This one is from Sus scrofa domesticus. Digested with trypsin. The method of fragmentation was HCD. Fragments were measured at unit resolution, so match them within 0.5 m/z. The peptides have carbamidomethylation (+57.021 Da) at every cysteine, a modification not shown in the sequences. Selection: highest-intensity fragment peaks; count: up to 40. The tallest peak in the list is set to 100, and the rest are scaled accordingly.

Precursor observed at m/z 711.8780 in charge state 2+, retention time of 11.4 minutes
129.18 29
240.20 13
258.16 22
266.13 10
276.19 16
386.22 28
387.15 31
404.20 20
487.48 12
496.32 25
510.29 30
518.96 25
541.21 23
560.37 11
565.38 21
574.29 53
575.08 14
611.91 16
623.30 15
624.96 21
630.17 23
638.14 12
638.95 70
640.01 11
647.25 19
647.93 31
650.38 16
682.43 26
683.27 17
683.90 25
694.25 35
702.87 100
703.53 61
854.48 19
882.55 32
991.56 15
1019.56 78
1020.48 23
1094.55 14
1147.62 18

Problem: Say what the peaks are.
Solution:
  276.19 y2
  404.20 y3
  541.21 y4
  1094.55 y9
  611.91 y10^2
  386.22 b4
  882.55 b8
  1019.56 b9
  1147.62 b10
  574.29 b10^2
  638.95 b11^2
  129.18 y1-18
  258.16 y2-18
  854.48 a8
  991.56 a9
  510.29 b9^2 or y8-18^2
  702.87 p-18^2
  1020.48 b9 M+1

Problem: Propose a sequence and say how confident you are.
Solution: EAQGLRNLHQEK (confidence 0.99)

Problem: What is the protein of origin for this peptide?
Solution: Prominin 2 (A0A8D1F4C8), residues 662 to 673 (shared; other genes: 26).

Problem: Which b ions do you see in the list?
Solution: b4, b8, b9, b10 and b11.

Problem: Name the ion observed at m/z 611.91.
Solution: The signal at m/z 611.91 corresponds to y10^2, namely the last 10 residues (QGLRNLHQEK), charge 2+.

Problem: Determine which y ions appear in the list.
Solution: y2, y3, y4, y9 and y10.